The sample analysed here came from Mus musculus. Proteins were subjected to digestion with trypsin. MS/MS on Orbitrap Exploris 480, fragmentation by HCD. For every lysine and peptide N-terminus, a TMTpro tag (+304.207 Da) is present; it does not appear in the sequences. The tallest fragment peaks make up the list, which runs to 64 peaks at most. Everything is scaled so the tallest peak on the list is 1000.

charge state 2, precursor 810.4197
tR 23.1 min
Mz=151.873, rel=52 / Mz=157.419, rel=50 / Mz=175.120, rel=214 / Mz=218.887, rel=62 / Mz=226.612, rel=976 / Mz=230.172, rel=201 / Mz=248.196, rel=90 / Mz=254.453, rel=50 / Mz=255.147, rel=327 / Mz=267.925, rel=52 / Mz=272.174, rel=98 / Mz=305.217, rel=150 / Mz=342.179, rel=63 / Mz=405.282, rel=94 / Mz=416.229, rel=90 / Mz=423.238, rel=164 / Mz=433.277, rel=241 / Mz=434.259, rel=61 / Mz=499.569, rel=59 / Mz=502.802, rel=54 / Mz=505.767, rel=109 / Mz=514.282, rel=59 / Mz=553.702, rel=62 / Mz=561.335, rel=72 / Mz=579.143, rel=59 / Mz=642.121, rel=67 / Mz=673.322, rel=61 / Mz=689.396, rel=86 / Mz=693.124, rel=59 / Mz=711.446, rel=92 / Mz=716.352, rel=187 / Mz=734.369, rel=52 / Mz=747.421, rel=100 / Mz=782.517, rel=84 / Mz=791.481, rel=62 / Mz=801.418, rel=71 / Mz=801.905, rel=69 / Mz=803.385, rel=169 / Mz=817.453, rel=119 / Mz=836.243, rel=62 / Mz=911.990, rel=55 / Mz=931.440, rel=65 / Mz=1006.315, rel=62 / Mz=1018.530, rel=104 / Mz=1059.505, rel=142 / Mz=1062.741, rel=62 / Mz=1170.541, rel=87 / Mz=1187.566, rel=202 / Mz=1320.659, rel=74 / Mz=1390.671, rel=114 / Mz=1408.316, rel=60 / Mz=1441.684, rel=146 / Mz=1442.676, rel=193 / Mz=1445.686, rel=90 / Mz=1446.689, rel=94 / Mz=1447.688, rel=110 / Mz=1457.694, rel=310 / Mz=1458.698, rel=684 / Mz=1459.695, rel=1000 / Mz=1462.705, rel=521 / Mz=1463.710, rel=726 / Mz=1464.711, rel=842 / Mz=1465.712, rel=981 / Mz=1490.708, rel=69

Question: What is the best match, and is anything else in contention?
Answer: QQQQSGGWGSPR
Reliability: 99%

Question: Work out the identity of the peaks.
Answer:
ion	m/z
y1	175.12
y2-NH3	255.15
y2	272.17
cleaved tag	305.22
y3-NH3	342.18
a1	405.28
y4	416.23
b1	433.28
b2	561.34
b3	689.40
y7	716.35
parent-H2O 2+	801.42
parent-NH3 2+	801.91
y8	803.39
b4	817.45
y9	931.44
b7	1018.53
y10	1059.51
y11-NH3	1170.54
y11	1187.57

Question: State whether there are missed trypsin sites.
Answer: No, none.

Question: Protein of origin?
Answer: Leucine-rich repeat and calponin homology domain-containing protein 4 (Lrch4, Q921G6), residues 418 to 429; number of other genes with the same peptide: 2.